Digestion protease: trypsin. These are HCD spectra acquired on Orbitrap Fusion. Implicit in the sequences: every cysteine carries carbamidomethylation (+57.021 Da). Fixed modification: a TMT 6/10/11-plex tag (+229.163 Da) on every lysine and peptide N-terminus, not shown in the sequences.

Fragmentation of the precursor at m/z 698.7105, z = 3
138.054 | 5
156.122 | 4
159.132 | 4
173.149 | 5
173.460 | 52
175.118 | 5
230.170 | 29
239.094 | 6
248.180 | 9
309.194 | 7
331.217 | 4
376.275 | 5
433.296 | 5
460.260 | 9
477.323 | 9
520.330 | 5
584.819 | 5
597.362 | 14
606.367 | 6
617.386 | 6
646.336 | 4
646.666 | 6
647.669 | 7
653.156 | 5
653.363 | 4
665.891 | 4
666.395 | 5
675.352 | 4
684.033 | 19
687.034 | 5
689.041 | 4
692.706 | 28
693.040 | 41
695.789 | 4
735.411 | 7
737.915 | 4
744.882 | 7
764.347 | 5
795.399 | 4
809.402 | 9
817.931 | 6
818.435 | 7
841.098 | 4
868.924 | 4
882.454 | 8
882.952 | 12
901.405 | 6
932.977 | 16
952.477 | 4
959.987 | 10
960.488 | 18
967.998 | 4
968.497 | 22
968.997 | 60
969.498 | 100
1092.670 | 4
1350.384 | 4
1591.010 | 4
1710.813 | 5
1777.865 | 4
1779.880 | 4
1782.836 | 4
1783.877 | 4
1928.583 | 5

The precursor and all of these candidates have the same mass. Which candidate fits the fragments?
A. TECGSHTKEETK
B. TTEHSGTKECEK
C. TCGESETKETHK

The answer is A, TECGSHTKEETK. The matched b and y ions number 16 for A, 4 for B and 5 for C.

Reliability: 99%
Labelled peaks:
230.170,intact tag
331.217,b1
376.275,y1
460.260,b2
477.323,y2
597.362,y6++
606.367,y3
665.891,y7++
666.395,y7++ isotope
692.706,precursor-H2O+++
693.040,precursor-NH3+++
735.411,y4
737.915,y9++
744.882,b9++
764.347,b5
809.402,b10++
817.931,y10++
818.435,y10++ isotope
882.454,y11++
882.952,y11++ isotope
901.405,b6
1092.670,y5